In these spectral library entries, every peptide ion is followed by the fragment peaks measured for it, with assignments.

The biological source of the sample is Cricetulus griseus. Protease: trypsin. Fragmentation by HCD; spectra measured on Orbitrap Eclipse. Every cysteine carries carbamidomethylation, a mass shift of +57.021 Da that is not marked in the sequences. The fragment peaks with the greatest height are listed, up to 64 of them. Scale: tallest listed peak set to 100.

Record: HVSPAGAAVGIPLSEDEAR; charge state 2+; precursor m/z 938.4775
159.091 3
164.118 5
175.119 5 y1+
182.208 5
209.114 3
209.139 57 a2+
209.163 5
237.134 81 b2+
246.156 8 y2+
276.145 27
288.145 5
296.168 3 a3+
306.156 13 b3-H2O+
316.330 3
317.144 3
324.165 39 b3+
375.199 12 y3+
455.223 7
490.230 5 y4+
492.254 6 b5+
549.272 3 b6+
554.292 3
592.319 4 a7+
611.318 4
620.312 11 b7+
625.321 3
691.346 9 b8+
694.830 4
702.346 3
724.401 6
776.901 7 y16++
790.423 14 b9+
810.430 6
820.413 16 y17++
820.926 6
847.440 7 b10+
866.853 3
899.412 5 y8-NH3+
916.435 65 y8+
920.495 5
929.478 17 precursor-H2O++
929.961 12 precursor-NH3++
930.421 3
932.532 4 a11+
960.523 25 b11+
1029.521 7 y9+
1060.510 4
1086.537 46 y10+
1147.542 4
1185.603 18 y11+
1256.642 26 y12+
1327.678 10 y13+
1331.651 4
1384.704 13 y14+
1388.655 3
1389.651 3
1455.745 9 y15+
1502.794 3
1503.698 5
1504.653 3
1552.798 80 y16+
1621.810 4 y17-H2O+
1639.824 100 y17+
1738.898 9 y18+
Certainty: 0.99